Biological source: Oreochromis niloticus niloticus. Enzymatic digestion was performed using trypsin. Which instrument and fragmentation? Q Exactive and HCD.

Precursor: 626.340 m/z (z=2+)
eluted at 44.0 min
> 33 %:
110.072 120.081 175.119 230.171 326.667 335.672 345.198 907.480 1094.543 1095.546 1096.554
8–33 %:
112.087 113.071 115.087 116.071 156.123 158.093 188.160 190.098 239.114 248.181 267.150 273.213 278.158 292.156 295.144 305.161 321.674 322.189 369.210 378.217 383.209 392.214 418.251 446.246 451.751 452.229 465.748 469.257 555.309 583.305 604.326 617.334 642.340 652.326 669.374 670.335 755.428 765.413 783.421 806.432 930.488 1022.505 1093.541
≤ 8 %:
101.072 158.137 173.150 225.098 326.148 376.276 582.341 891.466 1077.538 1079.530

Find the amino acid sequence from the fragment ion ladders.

The neutral mass of the precursor (m/z 626.340, 2+) is 1250.665 Da.

Take water plus a proton (19.018) as the start and read the y series from the C-terminus:
y1 175.119: +156.101 = R
y2 322.189: +147.070 = F
y3 469.257: +147.068 = F
y4 582.341: +113.084 = L/I
y5 669.374: +87.033 = S
y6 806.432: +137.058 = H
y7 907.480: +101.048 = T
From the final y ion to the full peptide (MH+): 344.19 = D with the terminal +229.16

b series, read from the N-terminus, starting from a proton (1.007):
b1 345.198: +344.191 = D with the terminal +229.16
b2 446.246: +101.048 = T
b3 583.305: +137.059 = H
b4 670.335: +87.030 = S
b5 783.421: +113.086 = L/I
b6 930.488: +147.067 = F
The whole peptide (MH+ - H2O) lies 303.17 above the last b ion, matching possibly F + R

Matched to [TMT6plex]-DTHSIFFR, 1250.661 Da calc. The mass differences alone cannot distinguish L from I.

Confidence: 0.99
Assigned peaks:
175.12  y1
335.67  b4++
345.20  b1
907.48  y7
120.08  Imm-F
230.17  tag ion
326.67  b4-H2O++
110.07  Imm-H
670.34  b4
305.16  y2-NH3
158.09  y1-NH3
383.21  b5-H2O++
392.21  b5++
617.33  prec-H2O++
783.42  b5
446.25  b2
267.15  int. FF-CO
583.31  b3
669.37  y5
112.09  Imm-R-NH3
806.43  y6
652.33  b4-H2O
930.49  b6
322.19  y2
239.11  int. TH
418.25  a2
465.75  b6++
469.26  y3
452.23  y3-NH3
295.14  int. FF
642.34  a4
765.41  b5-H2O
755.43  a5
555.31  a3
582.34  y4
326.15  int. THS
225.10  int. HS